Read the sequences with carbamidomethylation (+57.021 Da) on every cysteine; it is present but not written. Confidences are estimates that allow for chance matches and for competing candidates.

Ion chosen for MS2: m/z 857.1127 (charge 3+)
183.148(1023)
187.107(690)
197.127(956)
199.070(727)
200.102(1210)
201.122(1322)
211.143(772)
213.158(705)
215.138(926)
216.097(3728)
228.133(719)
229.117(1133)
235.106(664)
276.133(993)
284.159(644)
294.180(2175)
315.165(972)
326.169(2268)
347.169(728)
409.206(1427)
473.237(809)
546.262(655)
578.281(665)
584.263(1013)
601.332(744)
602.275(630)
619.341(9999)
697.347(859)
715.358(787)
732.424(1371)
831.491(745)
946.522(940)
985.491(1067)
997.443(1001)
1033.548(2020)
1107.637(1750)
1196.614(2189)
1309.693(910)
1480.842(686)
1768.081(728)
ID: SQVDATIAQAFQLYSDVIPLDFK
Conf.: near certain, 99%
Modifications: none
Chemical formula: C118H181N27O37
Calculated monoisotopic mass: 2568.3112 Da
Mass error: +2.0 ppm
Matched intensity: 86%
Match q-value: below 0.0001
Protein's organism: Sparus aurata
Residues whose order the peaks leave open: S1-Q2, D4-T6, A8-A10, F11-Q12, P19-L20, F22-K23
Interpreted peaks:
294.180 → y2
409.206 → y3
619.341 → y5
732.424 → y6
831.491 → y7
946.522 → y8
1033.548 → y9
1196.614 → y10
1309.693 → y11
216.097 → b2
315.165 → b3
602.275 → b6
715.358 → b7
985.491 → b10
601.332 → y5-H2O
199.070 → b2-NH3
584.263 → b6-H2O
697.347 → b7-H2O
183.148 → int IP-CO
197.127 → int TI-H2O
200.102 → int AQ
201.122 → int LD-CO
211.143 → int IP
213.158 → int VI
215.138 → int TI
228.133 → int QV
229.117 → int LD
276.133 → int FQ
326.169 → int PLD
347.169 → int QAF
473.237 → int PLDF

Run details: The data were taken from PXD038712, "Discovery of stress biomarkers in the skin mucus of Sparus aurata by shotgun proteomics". The sample was taken from Sparus aurata. Protease used: trypsin. Spectra were acquired on Q Exactive.